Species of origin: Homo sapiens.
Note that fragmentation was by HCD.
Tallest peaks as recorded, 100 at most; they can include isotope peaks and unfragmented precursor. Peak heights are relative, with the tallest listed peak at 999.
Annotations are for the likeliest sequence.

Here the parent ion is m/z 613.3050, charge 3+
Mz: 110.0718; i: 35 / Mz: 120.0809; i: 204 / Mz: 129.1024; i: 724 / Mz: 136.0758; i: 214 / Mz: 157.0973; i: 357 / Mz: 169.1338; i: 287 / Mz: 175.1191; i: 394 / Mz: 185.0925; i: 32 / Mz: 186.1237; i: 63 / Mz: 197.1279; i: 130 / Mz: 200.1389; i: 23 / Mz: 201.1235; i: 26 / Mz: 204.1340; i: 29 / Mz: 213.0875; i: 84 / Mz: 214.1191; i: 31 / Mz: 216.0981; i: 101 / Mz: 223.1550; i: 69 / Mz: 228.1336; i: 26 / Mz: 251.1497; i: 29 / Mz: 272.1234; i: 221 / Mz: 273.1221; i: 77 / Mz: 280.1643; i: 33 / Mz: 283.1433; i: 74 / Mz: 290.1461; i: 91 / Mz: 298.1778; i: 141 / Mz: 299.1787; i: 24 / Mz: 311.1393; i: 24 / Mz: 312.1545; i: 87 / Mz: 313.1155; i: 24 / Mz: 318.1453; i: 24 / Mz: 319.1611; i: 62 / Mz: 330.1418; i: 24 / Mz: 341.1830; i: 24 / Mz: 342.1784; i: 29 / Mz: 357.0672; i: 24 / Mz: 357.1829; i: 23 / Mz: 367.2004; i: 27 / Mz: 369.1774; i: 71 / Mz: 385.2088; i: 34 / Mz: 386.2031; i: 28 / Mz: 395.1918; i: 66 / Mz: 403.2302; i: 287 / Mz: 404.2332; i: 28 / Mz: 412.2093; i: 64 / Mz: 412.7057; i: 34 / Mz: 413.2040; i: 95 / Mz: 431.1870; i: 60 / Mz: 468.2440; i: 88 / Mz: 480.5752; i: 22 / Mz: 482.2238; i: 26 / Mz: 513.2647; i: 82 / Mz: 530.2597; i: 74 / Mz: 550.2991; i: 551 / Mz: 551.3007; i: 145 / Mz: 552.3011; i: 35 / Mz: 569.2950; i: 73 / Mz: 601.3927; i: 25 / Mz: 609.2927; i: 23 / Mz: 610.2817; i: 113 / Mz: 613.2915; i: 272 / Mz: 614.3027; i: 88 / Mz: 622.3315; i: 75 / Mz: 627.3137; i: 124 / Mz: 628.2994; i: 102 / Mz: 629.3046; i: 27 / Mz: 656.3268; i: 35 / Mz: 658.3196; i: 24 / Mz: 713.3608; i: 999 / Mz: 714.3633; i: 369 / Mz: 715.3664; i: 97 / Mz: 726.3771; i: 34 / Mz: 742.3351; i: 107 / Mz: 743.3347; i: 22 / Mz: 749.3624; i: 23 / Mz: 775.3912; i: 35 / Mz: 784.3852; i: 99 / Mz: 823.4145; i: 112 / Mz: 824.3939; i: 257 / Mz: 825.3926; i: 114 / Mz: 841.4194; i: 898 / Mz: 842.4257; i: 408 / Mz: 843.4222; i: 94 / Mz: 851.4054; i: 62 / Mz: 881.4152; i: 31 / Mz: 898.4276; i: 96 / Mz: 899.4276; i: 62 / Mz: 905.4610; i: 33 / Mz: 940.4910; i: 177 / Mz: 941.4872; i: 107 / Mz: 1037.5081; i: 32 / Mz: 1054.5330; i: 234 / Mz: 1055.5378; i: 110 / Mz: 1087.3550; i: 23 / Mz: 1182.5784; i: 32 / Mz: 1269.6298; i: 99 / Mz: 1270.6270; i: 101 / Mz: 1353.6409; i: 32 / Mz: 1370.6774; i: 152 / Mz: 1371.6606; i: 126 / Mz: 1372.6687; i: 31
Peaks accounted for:
y1 +R 175.1191
y2 +D 290.1461
y3 +L 403.2302
y4 +F 550.2991
y5 +Y 713.3608
y5(2+) 357.1829
y6 +Q 841.4194
y7 +V 940.4910
y8 +N 1054.5330
y10 +SQ 1269.6298
y11 +T 1370.6774
b2 +GV 157.0973
b3 +D 272.1234
b4 +P 369.1774
b5 +V 468.2440
b6 +T 569.2950
b7 +S 656.3268
b8 +Q 784.3852
b9 +N 898.4276
y2-NH3 273.1221
y3-NH3 386.2031
y6-H2O 823.4145
y6-NH3 824.3939
y6-H2O(2+) 412.2093
y6-NH3(2+) 412.7057
y8-NH3 1037.5081
y11-NH3 1353.6409
y13-NH3(2+) 775.3912
a2 129.1024
a4 341.1830
int PV-CO 169.1338
int DP-CO 185.0925
int NV-CO 186.1237
int PV 197.1279
int VQ-CO 200.1389
int VT 201.1235
int DP 213.0875
int NV 214.1191
int SQ 216.0981
int VQ 228.1336
int PVT-H2O 280.1643
int YF-CO 283.1433
int PVT 298.1778
int YF 311.1393
int VDP 312.1545
int SQN 330.1418
int QNV 342.1784
int PVTS 385.2088
int DPVT 413.2040
int TSQN 431.1870
int PVTSQ 513.2647
int PVTSQN 627.3137
imm. F 120.0809
imm. Y 136.0758
int PVT isotope 299.1787
y3 isotope 404.2332
y4 isotope 551.3007
y4 2nd isotope 552.3011
y5 isotope 714.3633
y5 2nd isotope 715.3664
y6-NH3 isotope 825.3926
y6 isotope 842.4257
y6 2nd isotope 843.4222
b9 isotope 899.4276
y7 isotope 941.4872
y8 isotope 1055.5378
y10 isotope 1270.6270
ID: GVDPVTSQNVQYFLDR - almost certain
Calculated monoisotopic mass: 1836.9006 Da
Precursor mass error: -4.1 ppm
Intensity explained: 85%
Protein's organism: Homo sapiens
Observed mass: 1836.893 Da
Order not shown by the fragments: G1-V2